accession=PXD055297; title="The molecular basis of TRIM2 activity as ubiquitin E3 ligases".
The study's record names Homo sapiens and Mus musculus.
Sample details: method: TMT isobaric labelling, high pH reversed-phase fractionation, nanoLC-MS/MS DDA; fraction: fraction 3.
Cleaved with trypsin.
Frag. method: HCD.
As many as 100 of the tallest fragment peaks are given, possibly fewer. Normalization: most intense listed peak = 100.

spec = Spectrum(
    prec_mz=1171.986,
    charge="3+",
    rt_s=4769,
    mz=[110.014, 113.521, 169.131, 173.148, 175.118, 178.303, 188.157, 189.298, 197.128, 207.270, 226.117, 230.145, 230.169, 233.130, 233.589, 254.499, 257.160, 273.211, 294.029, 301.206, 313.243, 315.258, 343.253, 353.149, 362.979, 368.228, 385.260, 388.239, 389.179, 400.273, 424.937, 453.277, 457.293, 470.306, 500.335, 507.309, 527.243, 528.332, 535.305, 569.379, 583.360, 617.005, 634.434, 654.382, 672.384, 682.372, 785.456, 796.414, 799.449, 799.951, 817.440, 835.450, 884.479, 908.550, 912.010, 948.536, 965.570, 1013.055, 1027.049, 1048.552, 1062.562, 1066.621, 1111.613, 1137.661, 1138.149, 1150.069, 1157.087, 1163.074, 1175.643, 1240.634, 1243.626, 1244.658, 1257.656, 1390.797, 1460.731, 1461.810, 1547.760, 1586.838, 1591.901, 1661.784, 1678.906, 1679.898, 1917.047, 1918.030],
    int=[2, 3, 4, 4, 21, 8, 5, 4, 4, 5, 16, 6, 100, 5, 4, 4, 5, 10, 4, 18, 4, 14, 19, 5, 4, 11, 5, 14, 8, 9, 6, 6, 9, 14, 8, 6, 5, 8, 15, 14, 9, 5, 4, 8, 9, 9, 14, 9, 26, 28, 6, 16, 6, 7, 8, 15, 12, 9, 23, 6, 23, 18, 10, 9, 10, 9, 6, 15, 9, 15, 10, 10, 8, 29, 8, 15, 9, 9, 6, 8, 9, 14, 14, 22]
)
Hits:
1. (+229.16)-IGGAGSYIYEK(+229.16)PQTEAPQVTGPIEVPVVR, probability 99%
PTMs: a TMT 6/10/11-plex tag on the N-terminus and a TMT 6/10/11-plex tag on K11; Backbone bonds with an ion: 19 of 28
Interpreted peaks: y(1) (175.118); cleaved tag (230.169); y(2)-NH3 (257.160); a(1) (315.258); b(1) (343.253); b(2) (400.273); y(4)-NH3 (453.277); b(3) (457.293); y(4) (470.306); a(4) (500.335); int(PQTEA) (527.243); b(4) (528.332); y(5) (569.379); b(6)-H2O (654.382); b(6) (672.384); b(11)^2 (799.449); b(11)^2 isotope (799.951); b(7)-H2O (817.440); b(7) (835.450); y(8) (908.550); b(13)^2 (912.010); b(8) (948.536); y(9) (965.570); b(15)^2 (1027.049); b(16)^2 (1062.562); y(10) (1066.621); b(9) (1111.613); y(19)^2 (1137.661); b(10) (1240.634); y(13) (1390.797); y(18) (1917.047)